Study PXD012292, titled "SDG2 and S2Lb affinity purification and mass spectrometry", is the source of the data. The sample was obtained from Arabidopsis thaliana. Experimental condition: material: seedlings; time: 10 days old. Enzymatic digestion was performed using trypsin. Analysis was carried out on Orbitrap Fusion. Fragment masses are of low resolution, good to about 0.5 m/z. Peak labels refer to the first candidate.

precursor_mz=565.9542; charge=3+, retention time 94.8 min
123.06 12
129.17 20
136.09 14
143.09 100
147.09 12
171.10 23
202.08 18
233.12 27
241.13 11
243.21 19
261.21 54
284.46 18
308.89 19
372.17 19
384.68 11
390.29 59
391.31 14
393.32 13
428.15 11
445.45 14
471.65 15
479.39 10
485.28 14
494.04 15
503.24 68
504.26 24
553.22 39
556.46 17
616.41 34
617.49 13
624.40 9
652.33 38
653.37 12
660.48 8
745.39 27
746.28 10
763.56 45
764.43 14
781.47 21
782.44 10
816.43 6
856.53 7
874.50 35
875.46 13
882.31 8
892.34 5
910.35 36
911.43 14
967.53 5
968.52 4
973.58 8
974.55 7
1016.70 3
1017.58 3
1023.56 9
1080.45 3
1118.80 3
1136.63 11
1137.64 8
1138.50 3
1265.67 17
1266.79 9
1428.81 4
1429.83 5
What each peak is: y1 +K 147.09, y2 +N 261.21, y3 +E 390.29, y4 +L 503.24, y5 +I 616.41, y5++ 308.89, y6 +E 745.39, y7 +E 874.50, y8 +V 973.58, y9 +Y 1136.63, y10 +E 1265.67, y11 +Y 1428.81, y12++ +P 763.56, b2 +GI 171.10, b9 1080.45, y1-H2O 129.17, y2-H2O 243.21, y3-H2O 372.17, y4-H2O 485.28, y7-H2O 856.53, y10-H2O++ 624.40, a2 143.09, Y immonium 136.09, y3 isotope 391.31, y4 isotope 504.26, y5 isotope 617.49, y6 isotope 746.28, y7 isotope 875.46, y9 isotope 1137.64, y10 isotope 1266.79
Best match: GIPYEYVEEILENK
Confidence in the match: 99%
Mods: none; Molecular formula: C78H118N16O26; Calculated monoisotopic mass: 1694.8403 Da; Precursor error: +0.3 ppm; Backbone bonds with an ion: 12 of 13; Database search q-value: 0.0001; Stretches of unproven order: G1-I2